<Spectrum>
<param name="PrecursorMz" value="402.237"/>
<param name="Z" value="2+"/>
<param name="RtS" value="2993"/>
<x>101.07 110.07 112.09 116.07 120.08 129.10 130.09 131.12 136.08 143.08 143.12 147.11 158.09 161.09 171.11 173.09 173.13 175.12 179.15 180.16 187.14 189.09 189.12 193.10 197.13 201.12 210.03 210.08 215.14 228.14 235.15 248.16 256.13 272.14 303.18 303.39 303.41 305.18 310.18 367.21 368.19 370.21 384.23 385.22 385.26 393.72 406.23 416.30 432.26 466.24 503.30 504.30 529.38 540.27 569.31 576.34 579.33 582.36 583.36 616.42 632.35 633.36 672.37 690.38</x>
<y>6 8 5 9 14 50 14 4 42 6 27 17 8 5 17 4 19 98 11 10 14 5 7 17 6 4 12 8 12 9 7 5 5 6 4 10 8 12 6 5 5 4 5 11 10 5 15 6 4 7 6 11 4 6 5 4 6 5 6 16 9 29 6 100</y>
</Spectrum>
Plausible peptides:
  IGGGITGTK | 99%
Formula: C34H62N10O12
Theoretical neutral mass: 802.4549 Da
Share of listed intensity explained: 37%
Organism: Drosophila melanogaster
Order taken from the database: G4-I5
Peaks accounted for: 129.10 y1-18, 130.09 y1-17, 143.12 a2, 147.11 y1, 171.11 b2, 228.14 b3, 248.16 y2, 305.18 y3, 406.23 y4, 576.34 y6, 633.36 y7, 672.37 y8-18, 690.38 y8

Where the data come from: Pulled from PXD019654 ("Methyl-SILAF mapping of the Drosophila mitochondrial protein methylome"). The biological source of the sample is Drosophila melanogaster. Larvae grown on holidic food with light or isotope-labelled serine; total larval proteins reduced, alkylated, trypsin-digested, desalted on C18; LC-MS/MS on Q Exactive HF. Proteolysis: trypsin. The fragmentation method was HCD.